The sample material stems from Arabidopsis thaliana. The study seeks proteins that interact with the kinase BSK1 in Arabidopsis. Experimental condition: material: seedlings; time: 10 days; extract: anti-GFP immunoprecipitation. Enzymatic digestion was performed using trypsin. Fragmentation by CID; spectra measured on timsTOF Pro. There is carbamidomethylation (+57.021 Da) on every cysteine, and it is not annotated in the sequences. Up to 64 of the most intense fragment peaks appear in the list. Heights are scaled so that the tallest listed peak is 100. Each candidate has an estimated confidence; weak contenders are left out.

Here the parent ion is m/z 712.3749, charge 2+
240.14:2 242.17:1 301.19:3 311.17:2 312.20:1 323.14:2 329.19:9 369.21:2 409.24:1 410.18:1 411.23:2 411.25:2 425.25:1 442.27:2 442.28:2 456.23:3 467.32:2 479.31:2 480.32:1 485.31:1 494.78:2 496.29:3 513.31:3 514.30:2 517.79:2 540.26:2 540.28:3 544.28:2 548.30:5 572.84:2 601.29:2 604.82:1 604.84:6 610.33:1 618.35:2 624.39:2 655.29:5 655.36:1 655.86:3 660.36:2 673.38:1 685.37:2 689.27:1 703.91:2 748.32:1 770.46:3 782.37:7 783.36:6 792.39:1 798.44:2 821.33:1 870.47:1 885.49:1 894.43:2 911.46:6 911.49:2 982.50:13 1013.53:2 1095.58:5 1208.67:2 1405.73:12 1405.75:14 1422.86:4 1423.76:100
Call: NTLLAKQDEYTK (99%)
Modified residues: none
Chemical formula: C62H102N16O22
Calculated monoisotopic mass: 1422.7355 Da
Precursor mass error: -0.1 ppm
Matched intensity: 66%
Bond coverage: 9 of 11
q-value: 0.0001
Stretches of unproven order: Y10-K12
Matched peaks:
* 1423.76 = parent
* 982.50 = y(8)
* 329.19 = b(3)
* 911.46 = y(7)
* 783.36 = y(6)
* 604.84 = y(10)(2+)
* 655.29 = y(5)
* 1095.58 = y(9)
* 548.30 = y(9)(2+)
* 456.23 = y(7)(2+)
* 301.19 = a(3)
* 496.29 = b(5)-NH3
* 513.31 = b(5)
* 540.28 = y(4)
* 442.27 = b(4)
* 1208.67 = y(10)
* 411.23 = y(3)
* 894.43 = y(7)-NH3
* 1013.53 = b(9)
* 624.39 = b(6)-NH3
* 311.17 = b(3)-H2O
* 312.20 = b(6)-H2O(2+)
* 485.31 = a(5)
* 655.36 = y(11)(2+)
* 425.25 = b(4)-NH3